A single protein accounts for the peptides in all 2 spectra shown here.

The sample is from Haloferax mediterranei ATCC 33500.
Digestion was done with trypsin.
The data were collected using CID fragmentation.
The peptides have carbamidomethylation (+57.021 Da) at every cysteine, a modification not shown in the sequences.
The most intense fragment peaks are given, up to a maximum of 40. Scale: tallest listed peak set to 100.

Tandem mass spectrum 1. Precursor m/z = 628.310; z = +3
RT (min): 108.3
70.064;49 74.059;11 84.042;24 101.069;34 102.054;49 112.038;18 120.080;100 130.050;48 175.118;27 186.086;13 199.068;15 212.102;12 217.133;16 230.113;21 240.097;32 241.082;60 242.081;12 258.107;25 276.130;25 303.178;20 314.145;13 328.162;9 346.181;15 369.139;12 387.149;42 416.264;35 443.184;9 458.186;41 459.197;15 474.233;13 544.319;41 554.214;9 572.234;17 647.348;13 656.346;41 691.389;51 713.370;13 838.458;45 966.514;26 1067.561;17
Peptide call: (ac)-SEQANPFTQFFQLQR
P(correct): 98%
Fragment assignments: 120.080 [immonium F] | 241.082 [b(2)-H2O] | 691.389 [y(5)] | 70.064 [immonium P] | 102.054 [a(1)] | 130.050 [b(1)] | 838.458 [y(6)] | 387.149 [b(3)] | 544.319 [y(4)] | 656.346 [y(10)++] | 458.186 [b(4)] | 416.264 [y(3)] | 240.097 [EQ-H2O internal] | 175.118 [y(1)] | 966.514 [y(7)] | 258.107 [EQ internal] | 230.113 [TQ internal] | 303.178 [y(2)] | 1067.561 [y(8)] | 572.234 [b(5)] | 647.348 [y(10)-H2O++] | 314.145 [QAN internal] | 713.370 [y(11)++] | 474.233 [PFTQ internal] | 186.086 [AN internal] | 369.139 [b(3)-H2O] | 212.102 [NP internal] | 74.059 [immonium T] | 554.214 [b(5)-H2O]

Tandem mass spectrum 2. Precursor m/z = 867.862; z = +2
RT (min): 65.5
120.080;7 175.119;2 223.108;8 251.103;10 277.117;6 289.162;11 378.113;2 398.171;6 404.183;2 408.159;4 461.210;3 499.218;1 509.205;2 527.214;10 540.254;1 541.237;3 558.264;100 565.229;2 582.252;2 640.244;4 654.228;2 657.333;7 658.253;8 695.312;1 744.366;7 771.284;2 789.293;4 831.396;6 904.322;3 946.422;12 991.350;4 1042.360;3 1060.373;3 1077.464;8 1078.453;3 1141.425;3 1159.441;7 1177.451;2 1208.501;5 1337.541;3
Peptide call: SYFEMMDSSVPGDNR
P(correct): 99%
Fragment assignments: 558.264 [y(5)] | 946.422 [y(9)] | 289.162 [y(2)] | 251.103 [b(2)] | 527.214 [b(4)] | 1077.464 [y(10)] | 223.108 [a(2)] | 658.253 [b(5)] | 657.333 [y(6)] | 120.080 [immonium F] | 744.366 [y(7)] | 1159.441 [b(10)-H2O] | 831.396 [y(8)] | 277.117 [FE internal] | 398.171 [b(3)] | 1208.501 [y(11)] | 408.159 [FEM internal] | 789.293 [b(6)] | 991.350 [b(8)] | 640.244 [b(5)-H2O] | 461.210 [y(4)] | 1337.541 [y(12)] | 1060.373 [b(9)-H2O] | 541.237 [y(5)-NH3] | 904.322 [b(7)] | 509.205 [b(4)-H2O] | 1177.451 [b(10)] | 175.119 [y(1)] | 771.284 [b(6)-H2O] | 378.113 [MMD internal] | 540.254 [y(5)-H2O] | 499.218 [a(4)]

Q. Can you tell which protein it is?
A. PHA granule-associated protein PhaP (phaP, I3R9Z2).

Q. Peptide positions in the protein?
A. SEQANPFTQFFQLQR (2-16), SYFEMMDSSVPGDNR (64-78).

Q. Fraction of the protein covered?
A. The covered part amounts to 30 of 154 residues (19%).